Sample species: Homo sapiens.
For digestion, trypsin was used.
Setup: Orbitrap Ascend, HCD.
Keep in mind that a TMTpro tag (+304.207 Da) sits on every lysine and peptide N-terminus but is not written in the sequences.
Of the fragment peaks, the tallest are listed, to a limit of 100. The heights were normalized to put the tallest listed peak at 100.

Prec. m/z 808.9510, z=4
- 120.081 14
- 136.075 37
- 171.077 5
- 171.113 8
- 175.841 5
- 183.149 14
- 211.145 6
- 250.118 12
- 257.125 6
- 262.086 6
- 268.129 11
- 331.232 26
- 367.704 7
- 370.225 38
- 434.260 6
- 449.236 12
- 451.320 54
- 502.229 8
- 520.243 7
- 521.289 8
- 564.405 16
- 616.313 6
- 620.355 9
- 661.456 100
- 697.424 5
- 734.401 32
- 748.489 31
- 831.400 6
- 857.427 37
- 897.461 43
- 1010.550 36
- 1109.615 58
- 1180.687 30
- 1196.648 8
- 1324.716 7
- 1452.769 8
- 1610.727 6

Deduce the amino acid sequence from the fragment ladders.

The precursor's neutral mass is 3231.775 Da, given m/z 808.9510 and charge 4+.

Reading from the C-terminal end, the y series starts at water plus a proton (19.018):
y1 451.320: +432.302 = K(+304.21)
y2 564.405: +113.085 = L/I
y3 661.456: +97.051 = P
y4 748.489: +87.033 = S
y ion 1180.687: +432.198 = a gap (residues unknown)
From: last y ion; to: whole peptide (MH+); difference: 2052.10 = a gap (residues unknown)

b ladder as read from the N-terminus, with a proton (1.007) as the base:
b1 434.260: +433.253 = E with the terminal +304.21
b2 521.289: +87.029 = S
b3 620.355: +99.066 = V
b4 734.401: +114.046 = N
b5 897.461: +163.060 = Y
b6 1010.550: +113.089 = L/I
b7 1109.615: +99.065 = V
b8 1196.648: +87.033 = S
b9 1324.716: +128.068 = Q
b10 1452.769: +128.053 = Q

Joining the ladders at b 1452.769 and y 1180.687: 600.33 = a gap (residues unknown)

The steps fix ESVNYLVSQQ[gap 600.33][gap 432.198]SPLK, where a mass stands for residues that they leave open. Mass does not tell L from I, so L stands for either.

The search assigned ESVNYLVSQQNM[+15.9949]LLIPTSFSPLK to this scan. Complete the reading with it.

600.33: NM[+15.9949]LLI, 600.331 by calculation
432.198: PTSF, 432.201 by calculation
Whole peptide: calculated 3231.771 Da, measured 3231.775.

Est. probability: 0.99
Annotated peaks: y1 451.320, y2 564.405, y3 661.456, y3^2+ 331.232, y4 748.489, y8 1180.687, b1 434.260, b2 521.289, b3 620.355, b4 734.401, b5 897.461, b6 1010.550, b7 1109.615, b8 1196.648, b9 1324.716, b10 1452.769, internal-IP-28 183.149, internal-IP 211.145, internal-QQ 257.125, internal-NM[+15.9949] 262.086, internal-PTSFS 520.243, imm F 120.081, imm Y 136.075